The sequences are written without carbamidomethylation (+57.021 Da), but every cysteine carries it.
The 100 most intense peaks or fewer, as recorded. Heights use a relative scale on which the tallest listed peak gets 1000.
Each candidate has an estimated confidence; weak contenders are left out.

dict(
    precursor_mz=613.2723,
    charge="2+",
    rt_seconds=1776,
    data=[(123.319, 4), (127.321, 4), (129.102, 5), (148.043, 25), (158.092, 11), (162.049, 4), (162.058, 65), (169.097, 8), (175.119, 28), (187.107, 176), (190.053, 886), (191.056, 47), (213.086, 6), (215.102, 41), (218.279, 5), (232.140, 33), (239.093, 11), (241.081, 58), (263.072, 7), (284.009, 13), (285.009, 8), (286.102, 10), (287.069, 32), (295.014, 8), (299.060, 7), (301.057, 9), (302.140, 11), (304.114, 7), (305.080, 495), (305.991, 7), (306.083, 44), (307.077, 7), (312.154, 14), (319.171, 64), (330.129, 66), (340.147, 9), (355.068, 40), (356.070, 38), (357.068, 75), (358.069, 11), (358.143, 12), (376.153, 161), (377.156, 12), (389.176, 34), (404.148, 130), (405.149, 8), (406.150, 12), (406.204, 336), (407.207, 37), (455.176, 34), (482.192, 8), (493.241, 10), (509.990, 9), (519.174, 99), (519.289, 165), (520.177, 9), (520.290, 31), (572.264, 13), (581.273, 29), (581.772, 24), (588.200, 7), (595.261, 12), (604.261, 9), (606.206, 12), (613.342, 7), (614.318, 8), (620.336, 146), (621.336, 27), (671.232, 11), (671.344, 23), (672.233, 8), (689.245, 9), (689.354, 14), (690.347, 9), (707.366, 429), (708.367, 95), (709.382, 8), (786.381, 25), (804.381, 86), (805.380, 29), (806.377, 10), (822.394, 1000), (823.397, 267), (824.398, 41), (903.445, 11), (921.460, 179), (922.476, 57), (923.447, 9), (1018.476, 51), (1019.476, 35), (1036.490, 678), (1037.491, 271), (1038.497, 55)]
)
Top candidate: [Acetyl]-M[Oxidation]DVDSTISSGR (99%)
Modified residues: acetylation on the N-terminus and oxidation on M1 | Precursor mass error: +0.7 ppm | Share of listed intensity explained: 92% | Taxon: Homo sapiens | Order not fixed by the main ion series: none
Fragment annotation: y1 = 175.119, y2 = 232.140, y3 = 319.171, y4 = 406.204, y5 = 519.289, y6 = 620.336, y7 = 707.366, y8 = 822.394, y9 = 921.460, y10 = 1036.490, b1 = 190.053, b2 = 305.080, b3 = 404.148, b4 = 519.174, b5 = 606.206, y1-NH3 = 158.092, y4-NH3 = 389.176, y7-H2O = 689.354, y7-NH3 = 690.347, y8-H2O = 804.381, y9-H2O = 903.445, y10-H2O = 1018.476, b2-CH4SO = 241.081, b2-H2O = 287.069, b3-CH4SO = 340.147, b4-CH4SO = 455.176, b5-H2O = 588.200, b6-H2O = 689.245, a1 = 162.058, a3 = 376.153, precursor-CH4SO^2 = 581.273, precursor-H2O^2 = 604.261, int. DV-CO = 187.107, int. DV = 215.102, int. DST-H2O = 286.102, int. DST = 304.114, int. DVD = 330.129, b1 13C = 191.056, b2 13C = 306.083, a3 13C = 377.156, b3 13C = 405.149, y4 13C = 407.207, b4 13C = 520.177, y5 13C = 520.290, precursor-CH4SO^2 13C = 581.772, y6 13C = 621.336, y7 13C = 708.367, y8-H2O 13C = 805.380, y8-H2O 13C2 = 806.377, y8 13C = 823.397, y8 13C2 = 824.398, y10-H2O 13C = 1019.476, y10 13C = 1037.491, y10 13C2 = 1038.497

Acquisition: Source organism: Homo sapiens. Fragmentation was done with HCD.